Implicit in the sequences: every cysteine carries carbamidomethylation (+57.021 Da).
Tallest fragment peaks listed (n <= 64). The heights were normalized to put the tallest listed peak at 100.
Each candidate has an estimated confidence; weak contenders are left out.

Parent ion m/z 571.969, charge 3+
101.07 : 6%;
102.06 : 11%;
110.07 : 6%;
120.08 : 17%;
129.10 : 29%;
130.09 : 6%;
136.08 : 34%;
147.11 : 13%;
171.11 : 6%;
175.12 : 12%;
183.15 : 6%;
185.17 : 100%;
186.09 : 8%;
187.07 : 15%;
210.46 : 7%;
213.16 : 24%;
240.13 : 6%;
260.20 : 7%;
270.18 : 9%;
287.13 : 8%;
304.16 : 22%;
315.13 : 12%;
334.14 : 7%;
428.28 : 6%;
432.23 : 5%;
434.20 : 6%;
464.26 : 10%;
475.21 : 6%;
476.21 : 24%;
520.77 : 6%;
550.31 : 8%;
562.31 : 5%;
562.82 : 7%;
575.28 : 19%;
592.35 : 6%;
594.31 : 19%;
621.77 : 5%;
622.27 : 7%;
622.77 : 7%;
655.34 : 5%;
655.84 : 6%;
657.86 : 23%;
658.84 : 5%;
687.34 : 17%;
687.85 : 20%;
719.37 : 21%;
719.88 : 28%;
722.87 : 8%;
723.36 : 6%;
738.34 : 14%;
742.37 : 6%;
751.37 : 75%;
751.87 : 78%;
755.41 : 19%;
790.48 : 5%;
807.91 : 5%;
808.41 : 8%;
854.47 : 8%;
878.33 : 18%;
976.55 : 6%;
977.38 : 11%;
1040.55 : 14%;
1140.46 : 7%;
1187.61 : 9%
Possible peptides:
* VIGAGEFGEVYKGM(+15.99)LK 0.99
Modifications: oxidation on M14; Molecular formula: C78H124N18O23S; Bonds covered: 13 of 15; Source protein: Ephrin type-A receptor 2 (EPHA2, P29317); Protein positions: 618-633; Organism: Homo sapiens; Precursor neutral mass: 1712.885 Da; Residues the ladder does not order: G8-E9, G13-M14
Assigned peaks: 147.11: y1, 260.20: y2, 464.26: y4, 592.35: y5, 755.41: y6, 854.47: y7, 1040.55: y9, 520.77: y9++, 1187.61: y10, 594.31: y10++, 658.84: y11++, 687.34: y12++, 722.87: y13++, 751.37: y14++, 807.91: y15++, 213.16: b2, 270.18: b3, 129.10: y1-H2O, 130.09: y1-NH3, 790.48: y7-CH4SO, 976.55: y9-CH4SO, 562.31: y10-CH4SO++, 655.34: y12-CH4SO++, 719.37: y14-CH4SO++, 742.37: y14-H2O++, 185.17: a2, 171.11: IG internal, 186.09: GAG internal, 187.07: GE internal, 315.13: GAGE internal, 334.14: GEF internal, 102.06: immonium E, 120.08: immonium F, 136.08: immonium Y, 655.84: y12-CH4SO++ isotope, 687.85: y12++ isotope, 719.88: y14-CH4SO++ isotope, 751.87: y14++ isotope

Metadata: Species sampled: Homo sapiens. Recorded for this sample: material: cultured breast cancer cells. For digestion, trypsin was used. Fragmentation technique: HCD.